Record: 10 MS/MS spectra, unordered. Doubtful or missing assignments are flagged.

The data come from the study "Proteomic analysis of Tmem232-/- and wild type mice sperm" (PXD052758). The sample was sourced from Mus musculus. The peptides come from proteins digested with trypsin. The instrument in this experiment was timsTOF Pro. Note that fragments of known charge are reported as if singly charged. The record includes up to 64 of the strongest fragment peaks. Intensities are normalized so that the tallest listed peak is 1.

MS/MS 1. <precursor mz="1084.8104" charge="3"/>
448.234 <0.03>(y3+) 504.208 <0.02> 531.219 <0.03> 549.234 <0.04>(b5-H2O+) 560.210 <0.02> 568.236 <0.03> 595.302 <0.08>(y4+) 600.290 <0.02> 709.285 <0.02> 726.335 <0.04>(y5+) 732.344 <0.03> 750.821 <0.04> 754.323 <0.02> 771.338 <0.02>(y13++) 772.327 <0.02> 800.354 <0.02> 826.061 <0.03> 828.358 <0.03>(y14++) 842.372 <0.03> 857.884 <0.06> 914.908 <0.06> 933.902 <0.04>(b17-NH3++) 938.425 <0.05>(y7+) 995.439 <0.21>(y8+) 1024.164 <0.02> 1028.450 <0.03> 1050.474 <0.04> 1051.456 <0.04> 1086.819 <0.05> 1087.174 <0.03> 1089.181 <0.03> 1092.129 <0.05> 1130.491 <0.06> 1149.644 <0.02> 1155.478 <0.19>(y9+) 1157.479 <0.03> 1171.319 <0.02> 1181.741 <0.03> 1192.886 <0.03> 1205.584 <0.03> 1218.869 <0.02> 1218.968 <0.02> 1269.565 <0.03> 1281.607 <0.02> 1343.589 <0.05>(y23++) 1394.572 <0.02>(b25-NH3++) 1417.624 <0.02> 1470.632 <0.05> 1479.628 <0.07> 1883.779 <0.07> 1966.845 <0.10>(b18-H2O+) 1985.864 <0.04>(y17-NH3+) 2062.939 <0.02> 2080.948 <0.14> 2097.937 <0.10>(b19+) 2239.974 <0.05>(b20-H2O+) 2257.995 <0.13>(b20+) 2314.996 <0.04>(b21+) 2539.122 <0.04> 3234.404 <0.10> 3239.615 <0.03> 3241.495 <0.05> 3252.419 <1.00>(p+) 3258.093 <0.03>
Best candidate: TTYSNPADRDETFVNDGTIC[Carbamidomethyl]GPDMFC[Carbamidomethyl]LR (90%)
Neutral mass: 3251.409 Da
Stretches of unproven order: T1-N5, P6-V14, D16-I19, P22-D23, C26-R28

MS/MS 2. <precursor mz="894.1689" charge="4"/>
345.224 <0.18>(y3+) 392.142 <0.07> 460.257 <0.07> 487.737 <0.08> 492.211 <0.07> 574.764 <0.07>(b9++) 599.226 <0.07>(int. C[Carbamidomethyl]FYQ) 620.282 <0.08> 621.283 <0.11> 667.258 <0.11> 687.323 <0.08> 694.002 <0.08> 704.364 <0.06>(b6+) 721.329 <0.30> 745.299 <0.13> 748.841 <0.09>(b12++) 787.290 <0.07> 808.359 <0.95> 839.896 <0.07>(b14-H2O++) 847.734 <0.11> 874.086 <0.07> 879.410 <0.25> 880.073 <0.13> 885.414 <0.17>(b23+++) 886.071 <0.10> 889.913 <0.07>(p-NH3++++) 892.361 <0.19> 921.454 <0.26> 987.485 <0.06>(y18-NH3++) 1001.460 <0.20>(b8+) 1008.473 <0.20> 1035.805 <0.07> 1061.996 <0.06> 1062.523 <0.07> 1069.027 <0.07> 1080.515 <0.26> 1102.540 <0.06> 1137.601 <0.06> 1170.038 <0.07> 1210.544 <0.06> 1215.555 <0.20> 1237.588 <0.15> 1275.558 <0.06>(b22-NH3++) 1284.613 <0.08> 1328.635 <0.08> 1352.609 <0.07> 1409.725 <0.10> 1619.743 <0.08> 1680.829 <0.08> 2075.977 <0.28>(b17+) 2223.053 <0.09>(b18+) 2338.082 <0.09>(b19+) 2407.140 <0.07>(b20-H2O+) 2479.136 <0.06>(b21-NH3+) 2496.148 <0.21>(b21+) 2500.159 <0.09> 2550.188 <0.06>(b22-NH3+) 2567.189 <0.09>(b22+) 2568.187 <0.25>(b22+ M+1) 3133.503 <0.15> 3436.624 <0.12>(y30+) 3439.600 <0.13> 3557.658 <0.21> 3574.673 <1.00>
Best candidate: HPQILDHC[Carbamidomethyl]FYQGSIIHEFDSAASISTC[Carbamidomethyl]NGLR (90%)
Neutral mass: 3572.646 Da
Stretches of unproven order: P2-D6, H7-C8, Y10-G12, S13-E17, S20-A21, I24-N28, G29-R31

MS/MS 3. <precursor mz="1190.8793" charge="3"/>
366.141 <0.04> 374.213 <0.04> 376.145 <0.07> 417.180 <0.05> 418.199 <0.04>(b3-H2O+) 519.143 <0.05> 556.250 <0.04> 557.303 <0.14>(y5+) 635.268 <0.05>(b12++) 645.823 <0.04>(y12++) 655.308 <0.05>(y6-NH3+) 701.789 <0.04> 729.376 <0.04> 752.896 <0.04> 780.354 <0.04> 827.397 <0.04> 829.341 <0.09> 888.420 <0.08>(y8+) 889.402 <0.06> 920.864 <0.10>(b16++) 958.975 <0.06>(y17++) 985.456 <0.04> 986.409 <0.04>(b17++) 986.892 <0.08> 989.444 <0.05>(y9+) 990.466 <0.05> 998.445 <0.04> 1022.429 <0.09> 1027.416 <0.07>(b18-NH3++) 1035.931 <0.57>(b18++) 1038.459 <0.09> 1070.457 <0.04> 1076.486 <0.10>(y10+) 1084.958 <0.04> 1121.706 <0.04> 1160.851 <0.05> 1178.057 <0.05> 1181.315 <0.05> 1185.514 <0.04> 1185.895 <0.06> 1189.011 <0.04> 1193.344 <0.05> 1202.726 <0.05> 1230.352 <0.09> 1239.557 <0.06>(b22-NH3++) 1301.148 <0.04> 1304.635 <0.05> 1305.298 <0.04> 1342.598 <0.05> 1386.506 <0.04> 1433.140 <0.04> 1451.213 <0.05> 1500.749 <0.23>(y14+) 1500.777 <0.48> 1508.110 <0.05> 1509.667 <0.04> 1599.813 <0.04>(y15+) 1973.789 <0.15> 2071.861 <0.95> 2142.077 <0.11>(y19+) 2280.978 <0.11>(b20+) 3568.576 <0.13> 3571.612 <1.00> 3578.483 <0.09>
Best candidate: KFC[Carbamidomethyl]ASGPYGGEDC[Carbamidomethyl]PQWMVPITISTSEDPNQAK (90%)
Neutral mass: 3569.616 Da
Stretches of unproven order: K1-D12, P14-Q15, P19-I20, T21-I22, S25-D27, P28-K32

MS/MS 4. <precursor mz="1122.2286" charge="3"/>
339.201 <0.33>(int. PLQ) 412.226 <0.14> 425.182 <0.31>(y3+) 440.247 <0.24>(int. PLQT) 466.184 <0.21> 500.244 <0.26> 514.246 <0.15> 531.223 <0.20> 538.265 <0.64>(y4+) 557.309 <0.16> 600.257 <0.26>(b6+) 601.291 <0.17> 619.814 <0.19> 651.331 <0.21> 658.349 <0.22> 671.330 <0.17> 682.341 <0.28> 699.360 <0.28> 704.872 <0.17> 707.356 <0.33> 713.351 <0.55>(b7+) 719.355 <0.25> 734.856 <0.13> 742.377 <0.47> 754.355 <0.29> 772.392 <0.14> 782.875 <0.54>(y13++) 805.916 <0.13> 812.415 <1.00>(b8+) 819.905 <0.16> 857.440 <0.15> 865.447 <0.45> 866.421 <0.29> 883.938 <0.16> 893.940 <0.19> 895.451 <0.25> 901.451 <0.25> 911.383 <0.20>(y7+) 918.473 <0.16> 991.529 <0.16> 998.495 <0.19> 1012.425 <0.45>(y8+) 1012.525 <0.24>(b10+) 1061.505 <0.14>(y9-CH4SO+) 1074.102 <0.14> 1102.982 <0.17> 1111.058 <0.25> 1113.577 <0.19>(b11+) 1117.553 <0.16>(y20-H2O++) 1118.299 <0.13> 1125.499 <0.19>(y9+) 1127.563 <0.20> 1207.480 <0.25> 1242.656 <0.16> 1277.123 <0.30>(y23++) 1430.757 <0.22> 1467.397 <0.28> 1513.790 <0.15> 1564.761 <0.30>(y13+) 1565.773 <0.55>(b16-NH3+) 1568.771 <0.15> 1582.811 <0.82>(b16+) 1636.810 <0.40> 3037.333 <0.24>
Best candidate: SSQPEALVSLTNNAVAFAPLQTLTDEEIMM[Oxidation]K (45%) or SSQPEALVSLTNNAVAFAPLQTLTDEEIM[Oxidation]MK (45%)
Neutral mass: 3363.664 Da

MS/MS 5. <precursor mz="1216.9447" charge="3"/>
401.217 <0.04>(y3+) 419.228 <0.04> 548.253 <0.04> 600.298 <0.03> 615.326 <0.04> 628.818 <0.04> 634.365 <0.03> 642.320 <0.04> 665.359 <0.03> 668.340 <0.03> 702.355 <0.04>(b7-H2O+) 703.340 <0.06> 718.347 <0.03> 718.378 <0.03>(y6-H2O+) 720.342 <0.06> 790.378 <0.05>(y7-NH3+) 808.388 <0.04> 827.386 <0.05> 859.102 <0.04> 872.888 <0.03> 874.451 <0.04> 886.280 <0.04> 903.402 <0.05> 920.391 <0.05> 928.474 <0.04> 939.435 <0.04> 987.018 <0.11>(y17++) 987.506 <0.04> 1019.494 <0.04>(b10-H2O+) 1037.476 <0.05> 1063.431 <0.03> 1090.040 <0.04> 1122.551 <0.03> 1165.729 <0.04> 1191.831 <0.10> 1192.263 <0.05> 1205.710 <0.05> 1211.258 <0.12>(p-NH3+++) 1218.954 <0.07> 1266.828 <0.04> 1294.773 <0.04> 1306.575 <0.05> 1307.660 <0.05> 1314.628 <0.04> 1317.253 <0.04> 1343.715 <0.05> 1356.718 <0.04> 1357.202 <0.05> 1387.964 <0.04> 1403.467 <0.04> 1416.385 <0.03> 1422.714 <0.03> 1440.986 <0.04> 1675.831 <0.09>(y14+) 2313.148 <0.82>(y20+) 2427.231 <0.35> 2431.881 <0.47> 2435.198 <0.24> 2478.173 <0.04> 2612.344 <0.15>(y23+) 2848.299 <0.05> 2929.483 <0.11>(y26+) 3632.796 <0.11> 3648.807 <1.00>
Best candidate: GEFLTTASMVSVLPQDPSLPC[Carbamidomethyl]IHLFTATPHPER (60%)
Neutral mass: 3647.812 Da

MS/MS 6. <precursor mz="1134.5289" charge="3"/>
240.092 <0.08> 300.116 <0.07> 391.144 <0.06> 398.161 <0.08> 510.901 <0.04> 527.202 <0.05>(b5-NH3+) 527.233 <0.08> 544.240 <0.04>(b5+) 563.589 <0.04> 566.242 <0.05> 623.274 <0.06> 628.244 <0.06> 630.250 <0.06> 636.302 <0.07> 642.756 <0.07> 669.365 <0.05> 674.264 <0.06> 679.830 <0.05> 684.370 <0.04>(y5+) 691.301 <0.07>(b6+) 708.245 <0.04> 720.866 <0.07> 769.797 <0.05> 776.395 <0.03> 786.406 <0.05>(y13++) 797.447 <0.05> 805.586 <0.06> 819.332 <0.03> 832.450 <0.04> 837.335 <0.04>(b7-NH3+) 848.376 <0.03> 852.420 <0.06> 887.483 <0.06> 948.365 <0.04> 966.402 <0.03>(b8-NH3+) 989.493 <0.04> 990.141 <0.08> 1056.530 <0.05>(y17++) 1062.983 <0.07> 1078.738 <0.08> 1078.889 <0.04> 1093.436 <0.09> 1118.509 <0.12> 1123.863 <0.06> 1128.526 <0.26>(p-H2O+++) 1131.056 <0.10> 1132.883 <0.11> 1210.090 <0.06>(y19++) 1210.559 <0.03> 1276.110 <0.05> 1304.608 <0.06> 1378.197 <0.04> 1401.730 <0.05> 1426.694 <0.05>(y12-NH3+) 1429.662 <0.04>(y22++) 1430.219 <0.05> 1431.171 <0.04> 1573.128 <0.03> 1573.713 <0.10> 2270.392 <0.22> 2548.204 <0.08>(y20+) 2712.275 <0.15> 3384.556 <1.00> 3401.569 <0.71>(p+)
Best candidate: QQEGTFYEFC[Carbamidomethyl]TYYLKPASVEEFLYNFK (90%)
Neutral mass: 3400.565 Da
Stretches of unproven order: Q1-T5, F9-C10, T11-L14, K15-F22, L23-K27

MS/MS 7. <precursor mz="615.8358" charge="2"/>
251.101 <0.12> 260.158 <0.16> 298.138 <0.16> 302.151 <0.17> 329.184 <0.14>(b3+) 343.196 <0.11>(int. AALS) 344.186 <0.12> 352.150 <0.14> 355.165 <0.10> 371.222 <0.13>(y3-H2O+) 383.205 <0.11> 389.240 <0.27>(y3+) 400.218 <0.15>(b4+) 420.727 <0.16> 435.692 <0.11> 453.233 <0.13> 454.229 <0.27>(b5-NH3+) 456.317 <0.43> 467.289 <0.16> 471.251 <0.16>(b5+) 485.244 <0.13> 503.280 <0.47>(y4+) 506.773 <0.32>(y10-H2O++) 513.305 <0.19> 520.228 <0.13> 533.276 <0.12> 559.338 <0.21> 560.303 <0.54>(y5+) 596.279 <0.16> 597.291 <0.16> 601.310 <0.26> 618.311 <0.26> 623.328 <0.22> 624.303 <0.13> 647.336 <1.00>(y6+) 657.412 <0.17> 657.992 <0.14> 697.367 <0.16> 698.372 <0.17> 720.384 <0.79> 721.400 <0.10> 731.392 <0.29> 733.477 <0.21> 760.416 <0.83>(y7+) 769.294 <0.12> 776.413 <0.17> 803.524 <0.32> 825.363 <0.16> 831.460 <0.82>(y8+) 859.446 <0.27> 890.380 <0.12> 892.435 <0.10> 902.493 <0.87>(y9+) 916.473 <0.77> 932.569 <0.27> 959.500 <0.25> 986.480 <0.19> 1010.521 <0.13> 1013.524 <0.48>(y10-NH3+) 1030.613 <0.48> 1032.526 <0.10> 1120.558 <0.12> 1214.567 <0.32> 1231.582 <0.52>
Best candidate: SLQAALSGNLEK (99%)
Neutral mass: 1229.657 Da
Stretches of unproven order: S1-Q3, L10-K12

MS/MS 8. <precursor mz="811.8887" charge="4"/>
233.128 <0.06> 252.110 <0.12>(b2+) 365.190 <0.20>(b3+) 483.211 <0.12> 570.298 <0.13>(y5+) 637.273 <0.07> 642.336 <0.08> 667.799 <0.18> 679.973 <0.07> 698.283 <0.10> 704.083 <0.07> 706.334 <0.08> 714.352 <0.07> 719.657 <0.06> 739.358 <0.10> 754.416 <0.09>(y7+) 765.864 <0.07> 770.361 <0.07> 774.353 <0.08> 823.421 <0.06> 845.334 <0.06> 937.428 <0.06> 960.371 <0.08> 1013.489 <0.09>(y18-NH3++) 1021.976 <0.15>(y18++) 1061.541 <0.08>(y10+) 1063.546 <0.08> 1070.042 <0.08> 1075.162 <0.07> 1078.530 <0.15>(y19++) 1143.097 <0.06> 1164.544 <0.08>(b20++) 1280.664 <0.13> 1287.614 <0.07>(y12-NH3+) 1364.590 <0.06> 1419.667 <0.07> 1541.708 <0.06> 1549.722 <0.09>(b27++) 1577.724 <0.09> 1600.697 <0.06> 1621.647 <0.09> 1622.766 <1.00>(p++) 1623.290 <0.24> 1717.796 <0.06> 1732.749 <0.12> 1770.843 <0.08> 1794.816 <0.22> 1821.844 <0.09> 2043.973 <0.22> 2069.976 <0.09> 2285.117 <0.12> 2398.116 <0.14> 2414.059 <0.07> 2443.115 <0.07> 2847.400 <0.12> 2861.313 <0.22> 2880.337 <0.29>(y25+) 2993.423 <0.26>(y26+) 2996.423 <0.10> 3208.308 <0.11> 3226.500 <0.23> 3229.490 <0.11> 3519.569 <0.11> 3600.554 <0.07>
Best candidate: NHLGSYEC[Carbamidomethyl]KLC[Carbamidomethyl]LTLHNNEGSYLAHTQGK (90%)
Neutral mass: 3243.526 Da
Stretches of unproven order: N1-H2, G4-K9, C11-E18, G19-S20, L22-A23, H24-G27

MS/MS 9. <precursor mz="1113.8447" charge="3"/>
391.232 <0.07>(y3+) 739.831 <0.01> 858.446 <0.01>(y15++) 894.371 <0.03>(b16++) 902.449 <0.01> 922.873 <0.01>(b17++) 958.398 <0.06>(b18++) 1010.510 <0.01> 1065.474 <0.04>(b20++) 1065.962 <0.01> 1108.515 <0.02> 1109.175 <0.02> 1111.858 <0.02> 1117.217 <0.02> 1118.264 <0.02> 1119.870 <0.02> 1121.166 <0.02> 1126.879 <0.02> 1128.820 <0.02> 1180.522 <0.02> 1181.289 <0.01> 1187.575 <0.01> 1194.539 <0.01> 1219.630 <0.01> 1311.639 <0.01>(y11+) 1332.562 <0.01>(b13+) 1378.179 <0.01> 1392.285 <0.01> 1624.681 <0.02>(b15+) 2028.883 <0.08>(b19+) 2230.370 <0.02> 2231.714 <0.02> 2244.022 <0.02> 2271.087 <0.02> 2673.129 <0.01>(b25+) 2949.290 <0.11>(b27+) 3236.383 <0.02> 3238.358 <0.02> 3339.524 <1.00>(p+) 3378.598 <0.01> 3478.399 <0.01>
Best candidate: SKTDC[Carbamidomethyl]HGGMSGTIYEYGALTIDGEEYIPFK (90%)
Neutral mass: 3338.512 Da
Stretches of unproven order: S1-I13, Y14-E15, I21-E25, Y26-I27, P28-K30

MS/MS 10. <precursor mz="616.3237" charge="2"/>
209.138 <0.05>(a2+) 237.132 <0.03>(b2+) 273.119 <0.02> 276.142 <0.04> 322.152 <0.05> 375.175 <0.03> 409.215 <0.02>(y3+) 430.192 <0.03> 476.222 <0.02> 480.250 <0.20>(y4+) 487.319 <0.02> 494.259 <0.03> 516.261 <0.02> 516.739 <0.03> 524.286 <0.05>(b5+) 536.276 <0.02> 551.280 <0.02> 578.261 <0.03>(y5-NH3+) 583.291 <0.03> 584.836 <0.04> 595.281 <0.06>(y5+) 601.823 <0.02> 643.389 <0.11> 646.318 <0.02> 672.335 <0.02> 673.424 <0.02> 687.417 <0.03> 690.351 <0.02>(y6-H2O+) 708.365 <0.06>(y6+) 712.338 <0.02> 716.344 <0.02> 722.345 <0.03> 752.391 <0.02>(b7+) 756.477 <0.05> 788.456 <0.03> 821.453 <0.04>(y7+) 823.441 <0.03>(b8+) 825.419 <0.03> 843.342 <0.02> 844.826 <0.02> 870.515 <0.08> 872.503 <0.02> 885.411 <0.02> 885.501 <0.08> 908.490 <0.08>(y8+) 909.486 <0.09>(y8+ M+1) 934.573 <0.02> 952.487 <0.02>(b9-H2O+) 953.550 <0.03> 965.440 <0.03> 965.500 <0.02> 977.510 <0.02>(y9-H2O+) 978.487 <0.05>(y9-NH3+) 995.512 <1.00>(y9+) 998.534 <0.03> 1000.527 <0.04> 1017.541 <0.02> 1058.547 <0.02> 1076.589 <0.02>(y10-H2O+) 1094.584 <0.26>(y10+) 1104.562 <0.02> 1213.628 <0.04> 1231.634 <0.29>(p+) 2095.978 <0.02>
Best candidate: HVSSLIDAFSR (99%)
Neutral mass: 1230.633 Da
Stretches of unproven order: F9-R11